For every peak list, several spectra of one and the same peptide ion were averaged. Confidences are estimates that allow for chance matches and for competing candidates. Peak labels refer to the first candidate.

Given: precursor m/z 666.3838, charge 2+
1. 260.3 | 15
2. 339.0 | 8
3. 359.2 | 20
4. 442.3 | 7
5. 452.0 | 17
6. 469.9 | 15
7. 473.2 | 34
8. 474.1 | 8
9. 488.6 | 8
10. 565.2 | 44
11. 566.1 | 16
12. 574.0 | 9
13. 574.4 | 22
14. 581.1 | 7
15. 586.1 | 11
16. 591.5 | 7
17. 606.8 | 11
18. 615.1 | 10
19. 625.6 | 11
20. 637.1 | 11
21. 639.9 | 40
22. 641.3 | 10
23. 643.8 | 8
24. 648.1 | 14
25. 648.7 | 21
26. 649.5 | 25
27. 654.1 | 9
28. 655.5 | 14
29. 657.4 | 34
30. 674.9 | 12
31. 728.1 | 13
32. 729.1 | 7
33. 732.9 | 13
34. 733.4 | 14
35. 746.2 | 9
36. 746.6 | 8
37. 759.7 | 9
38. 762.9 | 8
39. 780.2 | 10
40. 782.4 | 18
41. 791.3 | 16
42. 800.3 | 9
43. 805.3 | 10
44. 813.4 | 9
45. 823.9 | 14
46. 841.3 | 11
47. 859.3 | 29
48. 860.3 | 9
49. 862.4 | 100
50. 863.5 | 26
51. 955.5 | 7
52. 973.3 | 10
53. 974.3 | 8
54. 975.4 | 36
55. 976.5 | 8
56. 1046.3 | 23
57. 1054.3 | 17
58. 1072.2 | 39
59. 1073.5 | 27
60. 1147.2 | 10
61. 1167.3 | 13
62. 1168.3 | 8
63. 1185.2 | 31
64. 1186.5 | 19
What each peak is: [(260.3, "y(2)"), (359.2, "y(3)"), (473.2, "y(4)"), (586.1, "y(5)"), (733.4, "y(6)"), (862.4, "y(7)"), (975.4, "y(8)"), (1046.3, "y(9)"), (574.4, "y(10) 2+"), (746.2, "b(7)"), (859.3, "b(8)"), (973.3, "b(9)"), (1072.2, "b(10)"), (565.2, "y(10)-H2O 2+"), (339.0, "b(4)-H2O"), (452.0, "b(5)-H2O"), (581.1, "b(6)-H2O"), (728.1, "b(7)-H2O"), (841.3, "b(8)-H2O"), (955.5, "b(9)-H2O"), (1054.3, "b(10)-H2O"), (442.3, "a(5)"), (657.4, "precursor-H2O 2+"), (474.1, "y(4) isotope"), (729.1, "b(7)-H2O isotope"), (860.3, "b(8) isotope"), (863.5, "y(7) isotope"), (976.5, "y(8) isotope")]
Candidate: ALTALEM(+15.99)INVLK (prob. 99%)
PTMs: oxidation on M7
Elemental formula: C59H106N14O18S
Monoisotopic mass: 1330.7530 Da
Bond coverage: 9 of 11
Protein: 6,7-dimethyl-8-ribityllumazine synthase (ribE, P61714)
Position in protein: 141-152
Organism: Escherichia coli

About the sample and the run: The origin of the sample is Escherichia coli. Frag. method: CID. Fragment tolerance: 0.5 m/z.